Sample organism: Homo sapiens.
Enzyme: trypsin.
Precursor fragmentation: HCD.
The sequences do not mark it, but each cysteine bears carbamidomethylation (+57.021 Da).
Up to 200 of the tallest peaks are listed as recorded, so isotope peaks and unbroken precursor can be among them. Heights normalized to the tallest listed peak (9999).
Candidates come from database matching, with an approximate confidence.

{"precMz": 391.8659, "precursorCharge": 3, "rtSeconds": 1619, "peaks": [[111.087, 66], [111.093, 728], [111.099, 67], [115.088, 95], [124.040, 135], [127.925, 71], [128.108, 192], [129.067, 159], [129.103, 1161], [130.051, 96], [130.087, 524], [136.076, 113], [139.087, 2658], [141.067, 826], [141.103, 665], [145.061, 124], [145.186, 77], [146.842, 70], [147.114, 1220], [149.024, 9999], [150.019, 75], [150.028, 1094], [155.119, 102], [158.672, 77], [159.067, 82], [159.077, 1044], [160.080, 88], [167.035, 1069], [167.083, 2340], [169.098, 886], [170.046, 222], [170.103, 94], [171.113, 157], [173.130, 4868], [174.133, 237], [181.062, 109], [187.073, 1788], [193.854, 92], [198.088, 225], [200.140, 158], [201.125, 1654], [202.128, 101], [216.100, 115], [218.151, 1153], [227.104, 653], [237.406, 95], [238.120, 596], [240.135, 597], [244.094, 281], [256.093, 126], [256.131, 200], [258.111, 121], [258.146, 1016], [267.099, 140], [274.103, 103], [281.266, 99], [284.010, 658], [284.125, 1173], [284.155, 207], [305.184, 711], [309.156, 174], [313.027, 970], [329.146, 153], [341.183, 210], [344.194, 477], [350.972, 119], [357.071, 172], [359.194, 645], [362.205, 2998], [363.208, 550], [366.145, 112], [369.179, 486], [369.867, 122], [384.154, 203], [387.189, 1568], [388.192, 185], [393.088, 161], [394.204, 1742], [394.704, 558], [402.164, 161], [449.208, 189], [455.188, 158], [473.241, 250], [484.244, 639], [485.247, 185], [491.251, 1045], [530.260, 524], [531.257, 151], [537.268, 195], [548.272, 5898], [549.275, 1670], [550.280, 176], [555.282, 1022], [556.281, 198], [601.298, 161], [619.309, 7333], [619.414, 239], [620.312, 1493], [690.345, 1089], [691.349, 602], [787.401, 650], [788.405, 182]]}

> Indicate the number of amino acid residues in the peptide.
Residues: 13.

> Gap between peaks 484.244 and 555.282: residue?
Difference 71.038, in line with alanine (A) (residue mass 71.037).

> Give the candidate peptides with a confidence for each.
SLGEPAAGEGSAK
Posterior probability: 99%

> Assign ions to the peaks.
619.309 is y7+; 548.272 is y6+; 173.130 is a2+; 362.205 is y4+; 187.073 is internal-GE; 394.204 is y9++; 549.275 is y6+ M+1; 201.125 is b2+; 387.189 is b4+; 620.312 is y7+ M+1; 147.114 is y1+; 284.125 is internal-GEP; 129.103 is y1-H2O+; 218.151 is y2+; 690.345 is y8+; 491.251 is y5+; 159.077 is internal-SA; 555.282 is b6+; 258.146 is b3+; 169.098 is internal-PA; 141.067 is internal-SA-H2O; 305.184 is y3+; 141.103 is internal-PA-CO; 227.104 is internal-EP; 787.401 is y9+; 359.194 is a4+; 484.244 is b5+; 691.349 is y8+ M+1; 240.135 is b3-H2O+; 394.704 is y9++ M+1; 363.208 is y4+ M+1; 130.087 is y1-NH3+; 530.260 is y6-H2O+; 369.179 is b4-H2O+; 344.194 is y4-H2O+; 244.094 is internal-GEG; 473.241 is y5-H2O+; 174.133 is a2+ M+1; 198.088 is internal-GSA-H2O; 556.281 is b6+ M+1; 537.268 is b6-H2O+; 388.192 is b4+ M+1; 485.247 is b5+ M+1; 788.405 is y9+ M+1; 550.280 is y6+ M+2; 601.298 is y7-H2O+; 129.067 is internal-AG; 200.140 is y2-H2O+; 171.113 is internal-LG; 329.146 is internal-AAGE; 145.061 is internal-GS; 258.111 is internal-AGE; 216.100 is internal-GSA; 202.128 is b2+ M+1; 170.103 is internal-PA M+1; 160.080 is internal-SA M+1